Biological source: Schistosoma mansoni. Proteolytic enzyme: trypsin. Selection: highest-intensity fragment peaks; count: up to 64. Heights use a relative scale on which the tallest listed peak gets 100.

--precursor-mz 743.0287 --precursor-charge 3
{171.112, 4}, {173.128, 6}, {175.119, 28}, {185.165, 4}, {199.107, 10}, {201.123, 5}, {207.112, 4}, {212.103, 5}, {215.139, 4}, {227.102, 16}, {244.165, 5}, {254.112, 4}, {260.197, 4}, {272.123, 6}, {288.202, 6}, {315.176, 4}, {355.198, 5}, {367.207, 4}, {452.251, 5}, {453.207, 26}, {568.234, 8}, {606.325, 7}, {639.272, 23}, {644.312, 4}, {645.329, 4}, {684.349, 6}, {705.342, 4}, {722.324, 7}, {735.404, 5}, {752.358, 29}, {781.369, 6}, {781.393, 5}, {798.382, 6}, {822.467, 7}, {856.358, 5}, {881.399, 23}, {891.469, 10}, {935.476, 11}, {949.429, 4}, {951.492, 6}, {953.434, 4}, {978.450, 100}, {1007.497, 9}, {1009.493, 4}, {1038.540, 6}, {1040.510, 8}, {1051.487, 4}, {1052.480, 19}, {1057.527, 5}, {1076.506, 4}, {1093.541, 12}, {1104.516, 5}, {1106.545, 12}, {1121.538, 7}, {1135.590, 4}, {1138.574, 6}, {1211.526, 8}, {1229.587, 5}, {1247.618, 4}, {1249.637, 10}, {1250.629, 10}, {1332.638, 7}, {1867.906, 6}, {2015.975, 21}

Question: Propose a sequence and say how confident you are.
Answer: NPFERPGPPEKPEIADYDR (99%)

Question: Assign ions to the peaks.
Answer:
- y1+, 175.119
- int(PE-CO), 199.107
- b2+, 212.103
- int(PE), 227.102
- int(PEK), 355.198
- int(PPEK), 452.251
- y3+, 453.207
- y4+, 568.234
- int(PGPPEK), 606.325
- y5+, 639.272
- b5+, 644.312
- int(PFERPG), 684.349
- y6+, 752.358
- b7-NH3+, 781.369
- b7+, 798.382
- y7+, 881.399
- y8+, 978.450
- a10+, 1093.541
- b10-NH3+, 1104.516
- y9+, 1106.545
- b10+, 1121.538
- b11+, 1249.637
- y11+, 1332.638
- y17+, 2015.975

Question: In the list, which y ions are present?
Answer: y1, y3, y4, y5, y6, y7, y8, y9, y11 and y17.

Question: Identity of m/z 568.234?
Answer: That's y4+ at m/z 568.234, in other words the last 4 residues (DYDR), charge 1+.

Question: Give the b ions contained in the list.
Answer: b2, b5, b7, b10 and b11.